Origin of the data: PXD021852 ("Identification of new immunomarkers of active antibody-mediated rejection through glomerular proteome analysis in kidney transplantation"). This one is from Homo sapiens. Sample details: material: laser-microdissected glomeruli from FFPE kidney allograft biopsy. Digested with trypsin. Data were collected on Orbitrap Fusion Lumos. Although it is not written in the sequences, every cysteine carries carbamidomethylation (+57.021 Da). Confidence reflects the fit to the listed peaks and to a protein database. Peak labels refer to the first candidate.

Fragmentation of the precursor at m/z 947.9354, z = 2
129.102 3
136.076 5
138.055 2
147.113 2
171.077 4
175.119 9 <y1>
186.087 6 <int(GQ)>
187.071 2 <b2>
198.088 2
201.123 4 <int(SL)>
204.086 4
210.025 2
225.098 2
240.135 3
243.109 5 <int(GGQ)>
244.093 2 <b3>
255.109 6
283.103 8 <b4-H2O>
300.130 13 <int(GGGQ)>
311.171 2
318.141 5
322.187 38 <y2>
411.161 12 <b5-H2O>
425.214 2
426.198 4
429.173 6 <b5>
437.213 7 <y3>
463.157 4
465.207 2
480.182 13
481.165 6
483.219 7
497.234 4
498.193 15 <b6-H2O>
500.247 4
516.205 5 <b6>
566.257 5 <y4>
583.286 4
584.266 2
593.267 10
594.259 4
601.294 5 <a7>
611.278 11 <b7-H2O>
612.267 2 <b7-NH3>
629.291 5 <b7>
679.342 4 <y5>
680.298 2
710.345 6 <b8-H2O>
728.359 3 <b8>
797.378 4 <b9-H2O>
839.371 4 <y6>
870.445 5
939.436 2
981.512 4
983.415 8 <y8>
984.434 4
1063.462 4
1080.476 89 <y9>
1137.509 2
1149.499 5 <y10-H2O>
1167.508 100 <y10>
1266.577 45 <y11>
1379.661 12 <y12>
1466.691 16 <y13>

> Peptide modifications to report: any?
No, none to report.

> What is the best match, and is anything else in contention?
EGGGQSLVSPGSCLEDFR
How sure: confident
Other candidates: none